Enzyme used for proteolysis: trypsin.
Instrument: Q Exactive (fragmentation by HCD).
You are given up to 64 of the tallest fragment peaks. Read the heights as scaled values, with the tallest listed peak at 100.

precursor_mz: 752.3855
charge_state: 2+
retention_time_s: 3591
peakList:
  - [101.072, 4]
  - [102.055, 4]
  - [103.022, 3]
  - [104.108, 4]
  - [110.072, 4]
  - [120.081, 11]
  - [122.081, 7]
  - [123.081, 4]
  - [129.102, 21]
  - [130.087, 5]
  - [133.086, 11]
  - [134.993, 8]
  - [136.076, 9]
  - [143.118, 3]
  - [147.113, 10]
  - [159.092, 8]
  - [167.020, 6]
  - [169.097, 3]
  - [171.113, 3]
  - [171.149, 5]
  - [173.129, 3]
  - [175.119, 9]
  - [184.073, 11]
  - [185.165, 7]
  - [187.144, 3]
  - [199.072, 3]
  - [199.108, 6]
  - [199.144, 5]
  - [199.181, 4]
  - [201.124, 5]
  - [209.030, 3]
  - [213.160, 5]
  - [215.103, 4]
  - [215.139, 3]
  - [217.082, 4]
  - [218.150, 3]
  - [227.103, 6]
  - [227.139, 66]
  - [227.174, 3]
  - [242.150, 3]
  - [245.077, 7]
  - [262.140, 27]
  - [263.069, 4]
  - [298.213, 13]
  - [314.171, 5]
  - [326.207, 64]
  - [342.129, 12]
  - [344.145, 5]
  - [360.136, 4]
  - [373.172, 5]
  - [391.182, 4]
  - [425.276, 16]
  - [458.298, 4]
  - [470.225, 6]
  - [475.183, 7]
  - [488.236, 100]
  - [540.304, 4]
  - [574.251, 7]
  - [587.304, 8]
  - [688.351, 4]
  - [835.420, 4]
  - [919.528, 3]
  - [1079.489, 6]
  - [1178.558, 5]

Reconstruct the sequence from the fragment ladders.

The precursor at m/z 752.3855 with charge 2+ has a neutral mass of 1502.756 Da.

Starting from water plus a proton (19.018), the y series reads from the C-terminus:
y1 147.113: +128.095 = K
y2 262.140: +115.027 = D
y3 391.182: +129.042 = E
y4 488.236: +97.054 = P
y5 587.304: +99.068 = V
y6 688.351: +101.047 = T
y7 835.420: +147.069 = F
y9 1079.489: +244.069 = a gap that fits D + E, or M(+15.99) + P (order open)
y10 1178.558: +99.069 = V
The gap from the last y ion to the whole peptide (MH+) is 325.21, which corresponds to an unread stretch

b ions in order from the N-terminus, measured from a proton (1.007):
b 227.139: +226.132 = an unread stretch
b 326.207: +99.068 = V
b 425.276: +99.069 = V
b 540.304: +115.028 = D

Between the cleavages of b 540.304 and y 835.420, by the precursor mass: 129.05 = E

Together the steps give (226.132 Da)VVDEFTVPEDK, with each open stretch written as its mass.

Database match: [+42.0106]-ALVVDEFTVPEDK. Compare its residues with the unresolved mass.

The gap of 226.132 is [+42.0106]-AL, calculated 226.132.
The peptide's calculated mass is 1502.750 Da.

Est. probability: 99%
What each peak is:
| m/z | ion |
|---|---|
| 102.055 | imm. E |
| 120.081 | imm. F |
| 129.102 | y1-H2O |
| 130.087 | y1-NH3 |
| 147.113 | y1 |
| 173.129 | internal TV-CO |
| 185.165 | internal LV-CO |
| 199.108 | internal PE-CO |
| 199.144 | a2 |
| 201.124 | internal TV |
| 213.160 | internal LV |
| 215.103 | internal VD |
| 217.082 | internal DE-CO |
| 227.103 | internal PE |
| 227.139 | b2 |
| 245.077 | internal DE |
| 262.140 | y2 |
| 298.213 | a3 |
| 314.171 | internal VVD |
| 326.207 | b3 |
| 342.129 | internal PED |
| 344.145 | internal VDE |
| 373.172 | y3-H2O |
| 391.182 | y3 |
| 425.276 | b4 |
| 470.225 | y4-H2O |
| 488.236 | y4 |
| 540.304 | b5 |
| 587.304 | y5 |
| 688.351 | y6 |
| 835.420 | y7 |
| 1079.489 | y9 |
| 1178.558 | y10 |